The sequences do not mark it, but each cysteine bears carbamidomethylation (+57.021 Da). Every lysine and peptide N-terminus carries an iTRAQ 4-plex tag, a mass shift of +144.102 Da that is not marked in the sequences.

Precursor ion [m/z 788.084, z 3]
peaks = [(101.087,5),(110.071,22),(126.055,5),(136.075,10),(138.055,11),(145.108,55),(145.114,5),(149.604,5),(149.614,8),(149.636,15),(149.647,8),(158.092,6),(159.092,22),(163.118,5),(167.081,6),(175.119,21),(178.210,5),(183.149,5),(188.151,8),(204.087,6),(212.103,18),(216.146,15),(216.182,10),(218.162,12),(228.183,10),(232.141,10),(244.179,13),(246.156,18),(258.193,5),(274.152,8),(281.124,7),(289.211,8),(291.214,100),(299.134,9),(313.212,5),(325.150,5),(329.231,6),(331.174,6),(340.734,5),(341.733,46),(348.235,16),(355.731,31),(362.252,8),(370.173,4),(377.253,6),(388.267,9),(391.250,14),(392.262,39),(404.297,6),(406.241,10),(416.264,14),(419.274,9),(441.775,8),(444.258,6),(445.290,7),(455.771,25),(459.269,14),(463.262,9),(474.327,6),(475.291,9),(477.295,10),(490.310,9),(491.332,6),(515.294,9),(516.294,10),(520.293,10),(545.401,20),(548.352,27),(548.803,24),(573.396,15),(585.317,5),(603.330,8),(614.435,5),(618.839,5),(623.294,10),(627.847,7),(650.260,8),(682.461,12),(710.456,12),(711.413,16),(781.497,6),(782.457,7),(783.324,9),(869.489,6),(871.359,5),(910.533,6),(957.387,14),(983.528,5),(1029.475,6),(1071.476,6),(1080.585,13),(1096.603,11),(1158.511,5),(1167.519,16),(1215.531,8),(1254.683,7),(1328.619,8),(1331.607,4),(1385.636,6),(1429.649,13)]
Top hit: KGVHAEEGWPNSAYGVTK, 99%
Modifications: only the fixed ones
Molecular formula: C98[13C]9H164N27[15N]3O30
Monoisotopic mass: 2361.2443 Da
Share of listed intensity explained: 45%
Cleavages seen: 16 of 17
Residues whose order the peaks leave open: K1-G2
Peak annotations:
- y1, 291.214
- y2, 392.262
- y3, 491.332
- y4, 548.352
- y5, 711.413
- y6, 782.457
- y7, 869.489
- y8, 983.528
- y9, 1080.585
- b2, 474.327
- b3, 573.396
- b4, 710.456
- b4²⁺, 355.731
- b5, 781.497
- b5²⁺, 391.250
- b6, 910.533
- b6²⁺, 455.771
- b7²⁺, 520.293
- b8, 1096.603
- b8²⁺, 548.803
- a3, 545.401
- a4, 682.461
- int(PNS-H2O), 281.124
- int(PNS), 299.134
- int(PNSA), 370.173
- immonium H, 110.071
- immonium Y, 136.075
- immonium W, 159.092
- cleaved tag, 145.108

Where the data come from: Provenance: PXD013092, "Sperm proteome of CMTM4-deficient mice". The analysed material came from Mus musculus. Conditions of this sample: material: sperm; itraq mix: Cmtm4 knockout and wild type. The digesting enzyme was trypsin. The experiment used Q Exactive as its mass spectrometer.